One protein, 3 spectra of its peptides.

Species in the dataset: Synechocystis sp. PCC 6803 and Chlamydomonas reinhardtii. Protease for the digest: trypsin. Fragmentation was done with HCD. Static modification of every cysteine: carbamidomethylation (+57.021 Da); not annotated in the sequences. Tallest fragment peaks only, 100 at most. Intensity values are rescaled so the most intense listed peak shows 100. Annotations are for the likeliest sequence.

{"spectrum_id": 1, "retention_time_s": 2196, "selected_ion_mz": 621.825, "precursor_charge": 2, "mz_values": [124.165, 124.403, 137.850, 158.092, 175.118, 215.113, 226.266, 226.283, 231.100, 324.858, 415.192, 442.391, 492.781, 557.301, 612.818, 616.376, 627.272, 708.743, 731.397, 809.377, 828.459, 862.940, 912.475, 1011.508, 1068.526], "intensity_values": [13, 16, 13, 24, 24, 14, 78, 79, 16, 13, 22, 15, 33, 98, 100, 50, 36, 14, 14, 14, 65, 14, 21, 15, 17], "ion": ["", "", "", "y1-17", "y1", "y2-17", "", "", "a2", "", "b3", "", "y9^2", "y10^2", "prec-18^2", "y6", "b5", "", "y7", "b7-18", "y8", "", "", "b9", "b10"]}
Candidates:
#1 EERPDVTLAGR: high

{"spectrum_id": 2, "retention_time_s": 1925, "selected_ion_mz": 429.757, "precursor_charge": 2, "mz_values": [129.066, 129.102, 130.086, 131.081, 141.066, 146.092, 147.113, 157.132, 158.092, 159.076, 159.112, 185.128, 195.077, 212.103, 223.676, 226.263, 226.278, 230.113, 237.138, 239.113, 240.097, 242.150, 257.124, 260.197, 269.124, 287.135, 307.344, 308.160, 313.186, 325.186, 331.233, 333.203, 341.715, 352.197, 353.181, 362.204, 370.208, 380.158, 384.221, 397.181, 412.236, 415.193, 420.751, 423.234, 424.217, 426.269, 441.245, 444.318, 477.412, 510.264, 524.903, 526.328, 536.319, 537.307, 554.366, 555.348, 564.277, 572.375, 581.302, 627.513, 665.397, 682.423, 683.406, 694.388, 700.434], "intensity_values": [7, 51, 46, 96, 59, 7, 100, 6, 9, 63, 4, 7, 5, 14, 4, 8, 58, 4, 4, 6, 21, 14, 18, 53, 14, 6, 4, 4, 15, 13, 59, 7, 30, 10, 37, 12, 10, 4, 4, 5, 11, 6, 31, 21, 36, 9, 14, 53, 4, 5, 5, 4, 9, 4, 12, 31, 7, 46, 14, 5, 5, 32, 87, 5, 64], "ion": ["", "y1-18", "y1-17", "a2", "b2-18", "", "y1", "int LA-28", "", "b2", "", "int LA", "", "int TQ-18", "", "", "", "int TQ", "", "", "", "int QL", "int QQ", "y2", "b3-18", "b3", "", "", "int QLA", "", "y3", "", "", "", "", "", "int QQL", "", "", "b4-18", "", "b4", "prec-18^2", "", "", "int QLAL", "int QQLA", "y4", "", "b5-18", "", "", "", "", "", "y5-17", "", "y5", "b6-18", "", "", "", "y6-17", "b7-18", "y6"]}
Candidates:
#1 GTQQLALK: high

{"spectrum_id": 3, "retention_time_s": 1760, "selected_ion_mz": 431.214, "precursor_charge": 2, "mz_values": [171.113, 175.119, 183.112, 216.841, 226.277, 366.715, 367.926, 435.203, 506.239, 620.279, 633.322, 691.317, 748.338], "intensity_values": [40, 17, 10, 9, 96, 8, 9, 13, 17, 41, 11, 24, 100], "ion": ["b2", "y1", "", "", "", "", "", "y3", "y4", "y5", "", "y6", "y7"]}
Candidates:
#1 LGANAMER: high

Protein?
Large ribosomal subunit protein uL4c (CHLRE_11g479500v5, Q84U22, Chlamydomonas reinhardtii).

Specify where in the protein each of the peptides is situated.
GTQQLALK (42-49), LGANAMER (172-179), EERPDVTLAGR (187-197).

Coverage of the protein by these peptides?
Covered: 27 of 243 residues = 11%.